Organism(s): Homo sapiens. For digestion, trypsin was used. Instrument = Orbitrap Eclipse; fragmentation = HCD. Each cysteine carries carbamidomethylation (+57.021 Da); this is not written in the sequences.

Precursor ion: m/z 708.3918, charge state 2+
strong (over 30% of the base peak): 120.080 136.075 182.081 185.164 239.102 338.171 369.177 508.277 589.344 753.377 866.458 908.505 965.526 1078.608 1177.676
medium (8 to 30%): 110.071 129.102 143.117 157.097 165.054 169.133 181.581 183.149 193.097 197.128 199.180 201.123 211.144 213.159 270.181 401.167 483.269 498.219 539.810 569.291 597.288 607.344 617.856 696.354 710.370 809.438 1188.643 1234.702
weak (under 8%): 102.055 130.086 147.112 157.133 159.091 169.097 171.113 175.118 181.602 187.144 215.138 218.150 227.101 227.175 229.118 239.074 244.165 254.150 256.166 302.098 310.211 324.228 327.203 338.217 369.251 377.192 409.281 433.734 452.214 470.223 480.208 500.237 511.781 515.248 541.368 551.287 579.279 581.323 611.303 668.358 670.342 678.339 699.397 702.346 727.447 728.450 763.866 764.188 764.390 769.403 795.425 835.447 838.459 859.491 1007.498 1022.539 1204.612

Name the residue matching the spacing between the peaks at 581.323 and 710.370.
The spacing comes out at 129.047. That corresponds to glutamate (E), residue mass 129.043.

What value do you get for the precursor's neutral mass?
By the relation M = (m/z − 1.00728) × 2, M is 1414.769 Da.

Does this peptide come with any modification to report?
No modification to report.

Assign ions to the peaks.
239.102: y2+
338.171: y3+
1078.608: b11+
182.081: y1+
136.075: Imm-Y
908.505: b9+
1177.676: b12+
965.526: b10+
369.177: int PVGD
508.277: y5+
185.164: a2+
597.288: int PVGDEV
498.219: int PVGDE
809.438: b8+
213.159: b2+
169.133: int PV-CO
607.344: y6+
197.128: int PV
1234.702: b13+
710.370: b7+
143.117: int GI-CO
129.102: int VG-CO
157.097: int VG
270.181: int VGI
401.167: int VGDE
201.123: int EV-CO
183.149: int LP-CO
211.144: int LP
409.281: b4+
1007.498: y10+
254.150: int PVG
171.113: int GI
310.211: b3+
302.098: int GDE
327.203: int GIVG
835.447: y8+
581.323: b6+
229.118: int EV
369.251: int VVGI
256.166: int VVG
102.055: Imm-E

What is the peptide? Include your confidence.
VLPVGDEVVGIVGY (prob. 99%)

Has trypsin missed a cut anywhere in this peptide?
It has none.

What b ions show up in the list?
b2, b3, b4, b6, b7, b8, b9, b10, b11, b12 and b13.

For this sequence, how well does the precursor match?
Expected m/z 708.3927; deviation -1.2 ppm.

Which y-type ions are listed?
y1, y2, y3, y5, y6, y8 and y10.